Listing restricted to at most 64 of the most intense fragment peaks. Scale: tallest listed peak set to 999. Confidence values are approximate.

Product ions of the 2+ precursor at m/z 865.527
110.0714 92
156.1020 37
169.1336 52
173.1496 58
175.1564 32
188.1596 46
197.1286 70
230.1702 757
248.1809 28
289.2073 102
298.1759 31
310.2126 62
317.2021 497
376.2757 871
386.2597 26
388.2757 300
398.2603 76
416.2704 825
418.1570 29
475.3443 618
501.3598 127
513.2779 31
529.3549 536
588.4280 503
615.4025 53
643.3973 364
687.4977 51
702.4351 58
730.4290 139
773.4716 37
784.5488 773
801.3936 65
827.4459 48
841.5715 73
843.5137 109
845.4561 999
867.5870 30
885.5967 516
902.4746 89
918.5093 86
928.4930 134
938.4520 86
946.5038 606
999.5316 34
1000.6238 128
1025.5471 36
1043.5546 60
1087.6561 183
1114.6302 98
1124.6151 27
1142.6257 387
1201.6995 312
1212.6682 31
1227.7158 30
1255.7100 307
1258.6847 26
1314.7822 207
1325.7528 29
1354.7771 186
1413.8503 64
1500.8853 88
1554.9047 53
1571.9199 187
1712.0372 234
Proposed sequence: [TMT6plex]-SVINSDTPVIVK[TMT6plex]
ID confidence: 0.99
Molecular formula: C72[13C]8H138N16[15N]2O23 | Monoisotopic mass: 1729.0391 Da | Explained intensity: 88% | Cleavages seen: 11 of 11 | Observed mass: 1729.039 Da | Residues whose order the peaks leave open: none
Assignments: int(PV-CO) 169.13 | int(PV) 197.13 | intact tag 230.17 | a1 289.21 | int(TPV) 298.18 | int(PVI) 310.21 | b1 317.20 | y1 376.28 | a2 388.28 | b2-H2O 398.26 | b2 416.27 | int(NSDT) 418.16 | y2 475.34 | a3 501.36 | b3 529.35 | y3 588.43 | a4 615.40 | b4 643.40 | y4 687.50 | a5 702.44 | b5 730.43 | y5 784.55 | b6-H2O 827.45 | b6 845.46 | y6-H2O 867.59 | y6 885.60 | a7 918.51 | b7-H2O 928.49 | b7 946.50 | y7 1000.62 | b8-H2O 1025.55 | b8 1043.55 | y8 1087.66 | a9 1114.63 | b9-H2O 1124.62 | b9 1142.63 | y9 1201.70 | a10 1227.72 | b10 1255.71 | y10 1314.78 | b11 1354.78 | y11 1413.85

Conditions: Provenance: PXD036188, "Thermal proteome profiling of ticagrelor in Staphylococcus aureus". organism=Staphylococcus aureus. Two-dimensional thermal proteome profiling (temperature and ticagrelor concentration) was used to find proteins whose stability or abundance changes when Staphylococcus aureus lysate or live cells are exposed to the antiplatelet drug ticagrelor. This was part of a study of drug combinations in Gram-positive bacteria, where ticagrelor synergised with cationic antibiotics. Sample conditions: tmt mix: ticagrelor doses and temperatures (2D thermal proteome profiling). Proteolytic enzyme: trypsin. Instrument used: Q Exactive.